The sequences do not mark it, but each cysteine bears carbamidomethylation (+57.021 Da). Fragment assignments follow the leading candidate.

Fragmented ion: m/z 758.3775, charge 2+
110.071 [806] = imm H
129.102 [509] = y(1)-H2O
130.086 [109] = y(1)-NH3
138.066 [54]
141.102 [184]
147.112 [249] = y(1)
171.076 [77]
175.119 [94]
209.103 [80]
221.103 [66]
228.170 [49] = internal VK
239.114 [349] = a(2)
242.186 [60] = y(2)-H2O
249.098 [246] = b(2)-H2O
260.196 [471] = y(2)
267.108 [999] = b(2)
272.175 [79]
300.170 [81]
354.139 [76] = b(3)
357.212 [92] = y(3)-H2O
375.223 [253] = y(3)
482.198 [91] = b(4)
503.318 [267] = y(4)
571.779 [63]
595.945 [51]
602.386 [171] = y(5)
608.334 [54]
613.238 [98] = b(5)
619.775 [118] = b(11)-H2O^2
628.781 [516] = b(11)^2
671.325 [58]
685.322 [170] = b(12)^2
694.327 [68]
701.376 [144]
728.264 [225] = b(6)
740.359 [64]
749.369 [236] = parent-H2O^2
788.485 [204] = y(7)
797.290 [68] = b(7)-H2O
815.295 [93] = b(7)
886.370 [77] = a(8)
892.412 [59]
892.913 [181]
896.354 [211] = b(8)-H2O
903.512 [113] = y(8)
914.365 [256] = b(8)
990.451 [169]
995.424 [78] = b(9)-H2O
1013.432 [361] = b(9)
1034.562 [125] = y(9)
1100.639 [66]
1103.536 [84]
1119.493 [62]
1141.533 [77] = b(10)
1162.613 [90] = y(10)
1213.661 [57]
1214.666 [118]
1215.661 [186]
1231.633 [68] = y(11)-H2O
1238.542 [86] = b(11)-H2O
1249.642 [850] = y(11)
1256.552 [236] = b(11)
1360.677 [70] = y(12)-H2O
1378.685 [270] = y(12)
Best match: HESQMDSVVKDLK
How sure: almost certain, 99%
Mods: none
Molecular formula: C63H106N18O23S
Error: +0.4 ppm
Intensity explained: 81%
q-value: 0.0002
Source protein: Receptor expression-enhancing protein 5 (REEP5, Q00765)
Residues: 148-160
Organism: Homo sapiens
Residues whose order the peaks leave open: none

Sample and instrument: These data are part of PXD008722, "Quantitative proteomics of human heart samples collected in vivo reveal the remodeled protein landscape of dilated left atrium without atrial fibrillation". The sample is from Homo sapiens. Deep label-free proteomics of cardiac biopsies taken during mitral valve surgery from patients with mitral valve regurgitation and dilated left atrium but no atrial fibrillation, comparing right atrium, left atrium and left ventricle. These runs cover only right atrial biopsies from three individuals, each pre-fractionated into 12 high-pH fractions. Experimental condition: material: right atrium biopsy; clinical group: mitral valve regurgitation; fraction: 11. Proteins were subjected to digestion with trypsin. Recorded with HCD fragmentation (instrument: Q Exactive).